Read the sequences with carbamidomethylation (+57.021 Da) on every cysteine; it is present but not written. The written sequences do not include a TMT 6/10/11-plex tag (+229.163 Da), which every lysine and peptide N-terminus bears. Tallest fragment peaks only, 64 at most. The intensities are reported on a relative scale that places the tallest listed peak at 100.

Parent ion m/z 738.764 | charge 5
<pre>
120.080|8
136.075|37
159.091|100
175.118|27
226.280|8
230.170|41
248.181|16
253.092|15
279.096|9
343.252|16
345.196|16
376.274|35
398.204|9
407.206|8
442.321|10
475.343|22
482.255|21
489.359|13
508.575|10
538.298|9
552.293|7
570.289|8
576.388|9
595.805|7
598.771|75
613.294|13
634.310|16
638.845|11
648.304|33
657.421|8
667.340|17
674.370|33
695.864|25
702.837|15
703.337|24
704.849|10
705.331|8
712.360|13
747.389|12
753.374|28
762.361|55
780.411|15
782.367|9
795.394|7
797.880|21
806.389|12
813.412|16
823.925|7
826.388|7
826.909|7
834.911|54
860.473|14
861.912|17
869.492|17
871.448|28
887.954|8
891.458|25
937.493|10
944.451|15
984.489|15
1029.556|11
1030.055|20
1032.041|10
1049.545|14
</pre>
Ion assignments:
175.118 y1
538.298 y4
667.340 y5
782.367 y6
638.845 y8^2
695.864 y9^2
753.374 y10^2
834.911 y11^2
891.458 y12^2
984.489 y13^2
345.196 b1
482.255 b2
613.294 b3
712.360 b4
813.412 b5
407.206 b5^2
944.451 b6
598.771 b8^2
648.304 b9^2
704.849 b10^2
762.361 b11^2
508.575 b11^3
797.880 b12^2
861.912 b13^2
826.388 y11-NH3^2
795.394 b5-H2O
398.204 b5-H2O^2
253.092 int(HD)
279.096 int(YD)
136.075 immonium Y
159.091 immonium W
230.170 tag ion
Sequences that fit:
#1 DHMVTMHDVLDAQWLYDNHKDESYLR - very strong
Modifications: only the fixed ones; Chemical formula: C157[13C]8H247N41[15N]2O49S2; Theoretical neutral mass: 3688.7808 Da; Precursor neutral mass: 3688.784 Da

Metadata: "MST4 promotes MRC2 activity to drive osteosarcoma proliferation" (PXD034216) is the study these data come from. The material is from Homo sapiens. The sample: strain: SaOS-2; material: osteosarcoma cells; tmt mix: MST4 overexpression and empty vector control, three replicates each. Digestion enzyme: trypsin. Spectra from Orbitrap Fusion, fragmentation method HCD.